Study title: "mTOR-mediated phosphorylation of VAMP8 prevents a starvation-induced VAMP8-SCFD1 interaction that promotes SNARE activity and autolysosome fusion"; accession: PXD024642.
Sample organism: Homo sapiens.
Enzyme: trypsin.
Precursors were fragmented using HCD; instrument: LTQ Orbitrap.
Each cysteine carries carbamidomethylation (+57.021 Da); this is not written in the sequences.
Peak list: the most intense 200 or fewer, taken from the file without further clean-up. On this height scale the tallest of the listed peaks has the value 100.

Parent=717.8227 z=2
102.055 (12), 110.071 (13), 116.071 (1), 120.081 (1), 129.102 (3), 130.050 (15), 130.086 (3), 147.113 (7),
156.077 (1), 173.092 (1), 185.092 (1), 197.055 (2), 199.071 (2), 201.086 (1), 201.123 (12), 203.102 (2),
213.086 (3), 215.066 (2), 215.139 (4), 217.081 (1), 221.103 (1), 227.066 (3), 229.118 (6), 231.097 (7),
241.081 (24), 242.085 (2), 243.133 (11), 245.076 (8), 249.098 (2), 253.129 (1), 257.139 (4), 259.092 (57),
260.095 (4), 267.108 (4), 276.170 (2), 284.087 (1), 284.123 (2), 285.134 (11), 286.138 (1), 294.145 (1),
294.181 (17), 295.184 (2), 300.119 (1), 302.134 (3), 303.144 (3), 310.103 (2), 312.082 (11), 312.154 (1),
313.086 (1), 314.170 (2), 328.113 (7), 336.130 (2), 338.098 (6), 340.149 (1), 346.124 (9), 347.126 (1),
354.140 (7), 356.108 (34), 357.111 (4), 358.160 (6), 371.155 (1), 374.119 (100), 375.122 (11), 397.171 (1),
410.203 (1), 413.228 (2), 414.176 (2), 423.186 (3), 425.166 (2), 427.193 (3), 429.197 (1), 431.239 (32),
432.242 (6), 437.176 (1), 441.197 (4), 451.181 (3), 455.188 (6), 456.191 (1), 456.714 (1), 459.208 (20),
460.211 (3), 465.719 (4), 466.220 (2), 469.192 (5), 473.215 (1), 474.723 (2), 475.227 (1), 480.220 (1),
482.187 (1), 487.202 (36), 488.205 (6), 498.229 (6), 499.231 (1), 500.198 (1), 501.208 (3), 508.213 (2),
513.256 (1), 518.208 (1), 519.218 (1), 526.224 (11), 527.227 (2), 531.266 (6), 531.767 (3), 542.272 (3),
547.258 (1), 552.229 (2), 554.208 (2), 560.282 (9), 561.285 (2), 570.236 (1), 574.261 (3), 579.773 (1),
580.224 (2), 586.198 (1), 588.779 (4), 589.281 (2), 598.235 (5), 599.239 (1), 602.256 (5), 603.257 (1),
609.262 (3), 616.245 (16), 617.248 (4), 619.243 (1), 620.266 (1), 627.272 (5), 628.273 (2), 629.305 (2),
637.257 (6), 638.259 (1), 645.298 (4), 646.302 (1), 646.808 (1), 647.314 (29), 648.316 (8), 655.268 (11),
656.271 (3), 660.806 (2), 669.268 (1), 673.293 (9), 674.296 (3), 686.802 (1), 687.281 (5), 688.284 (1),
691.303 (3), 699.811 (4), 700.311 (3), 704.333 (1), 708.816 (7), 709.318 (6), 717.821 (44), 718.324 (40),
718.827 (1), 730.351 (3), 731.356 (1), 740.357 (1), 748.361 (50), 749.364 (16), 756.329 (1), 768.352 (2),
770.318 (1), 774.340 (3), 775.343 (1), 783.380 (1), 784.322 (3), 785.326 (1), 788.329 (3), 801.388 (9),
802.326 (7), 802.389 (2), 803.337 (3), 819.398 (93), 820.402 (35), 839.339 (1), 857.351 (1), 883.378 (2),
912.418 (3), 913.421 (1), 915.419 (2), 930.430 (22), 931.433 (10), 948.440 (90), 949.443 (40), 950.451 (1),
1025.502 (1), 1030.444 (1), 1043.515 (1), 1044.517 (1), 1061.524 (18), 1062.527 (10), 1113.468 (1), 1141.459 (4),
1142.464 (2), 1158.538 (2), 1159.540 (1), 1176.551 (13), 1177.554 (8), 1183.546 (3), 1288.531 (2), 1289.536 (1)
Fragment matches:
147.11  y1
294.18  y2
431.24  y3
560.28  y4
647.31  y5
748.36  y6
819.40  y7
410.20  y7 2+
948.44  y8
474.72  y8 2+
1061.52  y9
531.27  y9 2+
1176.55  y10
588.78  y10 2+
130.05  b1
259.09  b2
374.12  b3
487.20  b4
616.25  b5
687.28  b6
788.33  b7
1141.46  b10
1288.53  b11
129.10  y1-H2O
130.09  y1-NH3
276.17  y2-H2O
413.23  y3-H2O
542.27  y4-H2O
629.31  y5-H2O
730.35  y6-H2O
801.39  y7-H2O
930.43  y8-H2O
465.72  y8-H2O 2+
1043.52  y9-H2O
1158.54  y10-H2O
579.77  y10-H2O 2+
241.08  b2-H2O
356.11  b3-H2O
469.19  b4-H2O
598.24  b5-H2O
669.27  b6-H2O
770.32  b7-H2O
857.35  b8-H2O
102.06  a1
231.10  a2
346.12  a3
459.21  a4
1113.47  a10
708.82  prec-H2O 2+
717.82  prec 2+
173.09  internal AT
199.07  internal SE-H2O
201.09  internal EA
201.12  internal DL-CO
215.14  internal LE-CO
217.08  internal SE
227.07  internal ED-H2O
229.12  internal DL
243.13  internal LE
245.08  internal ED
249.10  internal EH-H2O
257.14  internal HF-CO
267.11  internal EH
284.12  internal EAT-H2O
285.13  internal HF
302.13  internal EAT
314.17  internal LEA
336.13  internal SEH-H2O
340.15  internal EDL-H2O
354.14  internal SEH
358.16  internal EDL
414.18  internal EHF
429.20  internal DLEA
455.19  internal TSEH
501.21  internal SEHF
110.07  imm(H)
120.08  imm(F)
242.09  b2-H2O isotope
260.10  b2 isotope
286.14  internal HF isotope
295.18  y2 isotope
347.13  a3 isotope
357.11  b3-H2O isotope
375.12  b3 isotope
432.24  y3 isotope
456.19  internal TSEH isotope
460.21  a4 isotope
466.22  y8-H2O 2+ isotope
475.23  y8 2+ isotope
488.21  b4 isotope
531.77  y9 2+ isotope
561.29  y4 isotope
589.28  y10 2+ isotope
599.24  b5-H2O isotope
617.25  b5 isotope
648.32  y5 isotope
688.28  b6 isotope
709.32  prec-H2O 2+ isotope
718.32  prec 2+ isotope
718.83  prec 2+ 2nd isotope
731.36  y6-H2O isotope
749.36  y6 isotope
802.39  y7-H2O isotope
820.40  y7 isotope
931.43  y8-H2O isotope
949.44  y8 isotope
950.45  y8 2nd isotope
1044.52  y9-H2O isotope
1062.53  y9 isotope
1142.46  b10 isotope
1159.54  y10-H2O isotope
1177.55  y10 isotope
1289.54  b11 isotope
Top hit: [Formyl]-TEDLEATSEHFK
Match confidence: good
Close rivals: n/a
Mods: formylation on the N-terminus | Formula: C61H91N15O25 | Calculated monoisotopic mass: 1433.6311 Da | Mass error: -0.1 ppm | Matched intensity: 85% | Backbone bonds with an ion: 11 of 11 | From protein: Vesicle-associated membrane protein 8 (VAMP8, Q9BV40)